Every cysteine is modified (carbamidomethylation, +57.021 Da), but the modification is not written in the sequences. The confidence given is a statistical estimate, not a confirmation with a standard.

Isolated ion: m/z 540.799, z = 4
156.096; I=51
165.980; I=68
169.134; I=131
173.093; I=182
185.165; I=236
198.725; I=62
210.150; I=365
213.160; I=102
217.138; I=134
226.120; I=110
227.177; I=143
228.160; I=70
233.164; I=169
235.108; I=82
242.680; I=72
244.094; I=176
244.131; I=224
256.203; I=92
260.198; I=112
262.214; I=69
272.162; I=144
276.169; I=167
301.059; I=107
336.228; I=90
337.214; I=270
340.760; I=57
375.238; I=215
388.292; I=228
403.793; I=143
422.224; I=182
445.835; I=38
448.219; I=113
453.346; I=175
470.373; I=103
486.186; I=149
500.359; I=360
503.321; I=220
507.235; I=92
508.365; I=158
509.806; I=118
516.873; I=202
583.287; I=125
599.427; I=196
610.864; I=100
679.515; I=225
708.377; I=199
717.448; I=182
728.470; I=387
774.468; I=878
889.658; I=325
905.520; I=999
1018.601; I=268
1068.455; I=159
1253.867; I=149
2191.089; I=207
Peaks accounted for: y(2) +LK at 260.20; y(3) +K at 388.29; y(4) +D at 503.32; y(6) +TI at 717.45; y(7) +G at 774.47; y(8) +M at 905.52; y(9) +I at 1018.60; y(9)^2 at 509.81; b(6) at 708.38; b(4)-NH3^2 at 244.13; a(2) at 233.16; int. TAV at 272.16; int. KDFG at 448.22
First choice: LFKDFGYTAVIMGTIDKLK
Estimated confidence: fairly confident, 90%
Modified residues: none | Formula: C102H162N22O27S | Matched intensity: 37% | Order taken from the database: L1-G6, Y7-V10, T14-I15, L18-K19

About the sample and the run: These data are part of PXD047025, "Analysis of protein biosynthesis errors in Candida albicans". Taxon: Candida albicans. Sample conditions: strain: T0; genotype: wild type; material: cells; medium: YPD; time: exponential phase (OD 1.0-1.5). Protease: trypsin. Acquired on Q Exactive.